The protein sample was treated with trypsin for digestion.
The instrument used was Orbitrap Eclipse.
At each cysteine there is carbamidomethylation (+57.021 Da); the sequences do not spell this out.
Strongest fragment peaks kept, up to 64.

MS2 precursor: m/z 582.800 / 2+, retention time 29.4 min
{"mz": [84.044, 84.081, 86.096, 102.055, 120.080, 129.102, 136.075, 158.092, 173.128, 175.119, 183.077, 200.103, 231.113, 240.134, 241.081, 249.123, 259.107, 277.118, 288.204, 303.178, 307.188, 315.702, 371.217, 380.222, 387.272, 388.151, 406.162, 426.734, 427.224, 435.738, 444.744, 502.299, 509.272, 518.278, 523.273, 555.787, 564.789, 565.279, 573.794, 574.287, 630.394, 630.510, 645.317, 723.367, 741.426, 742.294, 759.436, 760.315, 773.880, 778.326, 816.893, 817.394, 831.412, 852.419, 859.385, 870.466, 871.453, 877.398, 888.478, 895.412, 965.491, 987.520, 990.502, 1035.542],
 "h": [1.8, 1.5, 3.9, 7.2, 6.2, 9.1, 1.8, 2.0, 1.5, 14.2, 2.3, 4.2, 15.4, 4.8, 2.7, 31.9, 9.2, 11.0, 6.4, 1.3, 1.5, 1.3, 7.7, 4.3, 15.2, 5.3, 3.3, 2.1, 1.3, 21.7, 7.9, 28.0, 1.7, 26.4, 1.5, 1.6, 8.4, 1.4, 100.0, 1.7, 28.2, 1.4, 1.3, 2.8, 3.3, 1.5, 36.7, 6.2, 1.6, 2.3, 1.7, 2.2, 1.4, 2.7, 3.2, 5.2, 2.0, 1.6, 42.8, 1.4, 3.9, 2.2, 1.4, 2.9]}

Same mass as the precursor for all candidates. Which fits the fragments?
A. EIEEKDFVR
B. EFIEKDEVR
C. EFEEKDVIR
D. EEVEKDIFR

Final answer: C, EFEEKDVIR. The b and y ions that match come to 3 for A, 6 for B, 16 for C and 3 for D.

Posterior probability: 0.99
Identified fragments: y1 at 175.119, y2 at 288.204, y3 at 387.272, y4 at 502.299, y5 at 630.394, y5²⁺ at 315.702, y6 at 759.436, y6²⁺ at 380.222, y7 at 888.478, y7²⁺ at 444.744, y8 at 1035.542, y8²⁺ at 518.278, b2 at 277.118, b3 at 406.162, b6 at 778.326, b7 at 877.398, y1-NH3 at 158.092, y5-NH3²⁺ at 307.188, y6-H2O at 741.426, y6-H2O²⁺ at 371.217, y7-H2O at 870.466, y7-NH3 at 871.453, y7-H2O²⁺ at 435.738, y8-H2O²⁺ at 509.272, b2-H2O at 259.107, b3-H2O at 388.151, b6-H2O at 760.315, b7-H2O at 859.385, a1 at 102.055, a2 at 249.123, precursor-H2O²⁺ at 573.794, precursor-NH3²⁺ at 574.287, E-H2O immonium at 84.044, K-NH3 immonium at 84.081, L/I immonium at 86.096, F immonium at 120.080